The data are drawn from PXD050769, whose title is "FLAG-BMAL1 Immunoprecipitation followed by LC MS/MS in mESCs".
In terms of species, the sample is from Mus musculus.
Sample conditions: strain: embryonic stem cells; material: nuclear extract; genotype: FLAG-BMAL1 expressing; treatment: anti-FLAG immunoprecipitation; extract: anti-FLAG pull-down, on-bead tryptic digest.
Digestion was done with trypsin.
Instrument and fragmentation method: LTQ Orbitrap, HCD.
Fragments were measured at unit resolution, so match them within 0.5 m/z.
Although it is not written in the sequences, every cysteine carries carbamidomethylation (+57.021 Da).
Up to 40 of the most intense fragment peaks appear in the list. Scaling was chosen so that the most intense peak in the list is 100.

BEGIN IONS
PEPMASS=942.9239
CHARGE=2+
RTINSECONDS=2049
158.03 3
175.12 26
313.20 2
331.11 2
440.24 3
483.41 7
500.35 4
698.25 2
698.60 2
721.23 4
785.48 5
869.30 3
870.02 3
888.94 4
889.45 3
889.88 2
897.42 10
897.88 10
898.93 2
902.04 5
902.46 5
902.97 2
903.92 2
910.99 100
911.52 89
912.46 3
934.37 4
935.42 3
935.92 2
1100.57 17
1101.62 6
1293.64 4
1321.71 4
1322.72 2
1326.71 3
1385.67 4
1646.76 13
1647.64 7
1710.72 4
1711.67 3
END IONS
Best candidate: M[Oxidation]SCFSRPSMSPTPLDR
Match probability: 0.85
Modifications: oxidation on M1
Formula: C77H125N23O26S3
Explained intensity: 19%
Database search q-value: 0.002
From protein: Serine/arginine repetitive matrix protein 2 (Srrm2, Q8BTI8)
Protein's organism: Mus musculus
Neutral mass: 1883.833 Da
Order not shown by the fragments: M1-S10, P11-T12, P13-D15
Fragment matches:
158.03	y1-NH3
175.12	y1
483.41	y4-NH3
500.35	y4
698.60	y6
1100.57	y10 or b9
1326.71	y12-NH3
1385.67	b12
1710.72	b15
1711.67	b15 13C